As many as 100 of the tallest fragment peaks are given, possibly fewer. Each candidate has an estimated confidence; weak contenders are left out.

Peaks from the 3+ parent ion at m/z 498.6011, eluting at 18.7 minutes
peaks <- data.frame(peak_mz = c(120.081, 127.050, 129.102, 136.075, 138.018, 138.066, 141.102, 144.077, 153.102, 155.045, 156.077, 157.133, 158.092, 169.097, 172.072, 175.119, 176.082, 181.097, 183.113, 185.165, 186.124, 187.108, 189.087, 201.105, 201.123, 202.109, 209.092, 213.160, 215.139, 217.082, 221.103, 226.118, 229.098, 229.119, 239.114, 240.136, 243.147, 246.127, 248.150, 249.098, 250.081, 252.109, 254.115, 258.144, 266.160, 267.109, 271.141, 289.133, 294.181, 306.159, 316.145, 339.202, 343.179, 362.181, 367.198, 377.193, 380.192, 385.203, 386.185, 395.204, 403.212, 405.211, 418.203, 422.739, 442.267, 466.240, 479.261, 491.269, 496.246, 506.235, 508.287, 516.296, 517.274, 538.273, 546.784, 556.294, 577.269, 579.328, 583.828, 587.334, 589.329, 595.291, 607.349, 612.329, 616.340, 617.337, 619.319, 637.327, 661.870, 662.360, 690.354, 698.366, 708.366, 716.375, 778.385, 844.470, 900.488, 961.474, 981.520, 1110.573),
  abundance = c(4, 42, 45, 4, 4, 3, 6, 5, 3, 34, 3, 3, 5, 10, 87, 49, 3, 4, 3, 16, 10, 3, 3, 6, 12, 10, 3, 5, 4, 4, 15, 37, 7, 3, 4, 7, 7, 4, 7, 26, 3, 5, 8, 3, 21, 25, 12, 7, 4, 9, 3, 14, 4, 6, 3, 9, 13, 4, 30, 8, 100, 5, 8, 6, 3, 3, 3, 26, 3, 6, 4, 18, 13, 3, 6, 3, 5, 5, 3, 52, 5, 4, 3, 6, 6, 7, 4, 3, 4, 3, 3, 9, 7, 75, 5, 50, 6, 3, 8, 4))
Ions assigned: a2 (144.08) | b2-NH3 (155.05) | y1-NH3 (158.09) | b2 (172.07) | y1 (175.12) | internal VL-CO (185.17) | y3²⁺ (202.11) | internal VL (213.16) | internal EH-CO (239.11) | internal KE-H2O (240.14) | a3 (243.15) | internal EH-H2O (249.10) | b3-NH3 (254.12) | internal KE (258.14) | internal HK (266.16) | internal EH (267.11) | b3 (271.14) | y2-NH3 (289.13) | y2 (306.16) | internal LEH-H2O (362.18) | b4-NH3 (367.20) | internal EHK-H2O (377.19) | internal LEH (380.19) | y3-H2O (385.20) | y3-NH3 (386.19) | internal EHK (395.20) | y3 (403.21) | y7²⁺ (422.74) | internal KEAI (442.27) | internal HKEA (466.24) | internal VLEH (479.26) | y8²⁺ (491.27) | internal LEHK (508.29) | y4 (516.30) | y9-H2O²⁺ (546.78) | y5 (587.33) | y10²⁺ (612.33) | y11²⁺ (661.87) | y6-H2O (698.37) | y6 (716.38) | y7 (844.47) | b9-NH3 (961.47) | y8 (981.52) | y9 (1110.57)
First choice: GNVLEHKEAIPMR [secure, 99%]
PTMs: none | Molecular formula: C64H108N20O19S | Calculated monoisotopic mass: 1492.7820 Da | Precursor mass error: -0.4 ppm | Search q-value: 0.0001 | Measured neutral mass: 1492.781 Da | Specificity: one end was not made by the enzyme

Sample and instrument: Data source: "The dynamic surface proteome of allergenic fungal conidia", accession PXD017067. The study profiles surface-exposed and secreted proteins of allergenic fungal conidia by trypsin shaving, comparing the Aspergillus fumigatus surface proteome across growth temperatures and germination stages, and extends the comparison to Alternaria alternata, Penicillium rubens and Cladosporium herbarum. Conditions of this sample: organism: Alternaria alternata; material: resting conidia. Digest: trypsin. Instrument: Q Exactive.